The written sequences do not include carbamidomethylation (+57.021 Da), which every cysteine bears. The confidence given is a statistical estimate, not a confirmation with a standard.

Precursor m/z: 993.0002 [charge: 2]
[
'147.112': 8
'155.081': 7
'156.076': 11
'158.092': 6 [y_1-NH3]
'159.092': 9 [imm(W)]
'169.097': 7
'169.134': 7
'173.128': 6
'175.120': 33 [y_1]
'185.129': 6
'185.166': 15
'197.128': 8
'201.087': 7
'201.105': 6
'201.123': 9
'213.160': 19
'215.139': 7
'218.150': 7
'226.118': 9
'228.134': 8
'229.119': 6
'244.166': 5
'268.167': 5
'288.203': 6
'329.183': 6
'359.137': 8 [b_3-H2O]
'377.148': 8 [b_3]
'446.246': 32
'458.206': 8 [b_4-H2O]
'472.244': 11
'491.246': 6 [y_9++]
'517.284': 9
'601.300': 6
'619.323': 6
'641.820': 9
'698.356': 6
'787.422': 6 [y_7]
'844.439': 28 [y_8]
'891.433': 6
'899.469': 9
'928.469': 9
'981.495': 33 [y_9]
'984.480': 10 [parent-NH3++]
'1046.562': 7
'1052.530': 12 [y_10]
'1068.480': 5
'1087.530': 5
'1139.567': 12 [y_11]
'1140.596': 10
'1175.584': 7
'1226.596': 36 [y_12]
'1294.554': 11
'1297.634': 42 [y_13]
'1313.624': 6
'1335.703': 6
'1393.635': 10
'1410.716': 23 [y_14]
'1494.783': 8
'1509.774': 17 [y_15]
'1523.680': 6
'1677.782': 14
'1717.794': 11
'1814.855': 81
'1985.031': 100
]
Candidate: GW[+31.9898]TVVLASSAHGPELAAMR
Chance of being right: 0.85
Molecular formula: C86H137N25O27S | Calculated mass: 1983.9836 Da | Backbone bonds with an ion: 11 of 18 | Protein match: Phosphoglycolate phosphatase (gph1, A0ABY3YVZ8) | Taxon: Streptomyces rimosus | Neutral mass: 1983.986 Da

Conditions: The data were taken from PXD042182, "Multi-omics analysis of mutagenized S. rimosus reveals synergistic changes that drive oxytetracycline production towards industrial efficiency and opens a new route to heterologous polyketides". Sample species: Streptomyces rimosus subsp. rimosus. The enzyme used for digestion was trypsin. The instrument was Q Exactive HF. Fragment peaks have been charge-reduced to 1+ wherever their charge could be determined.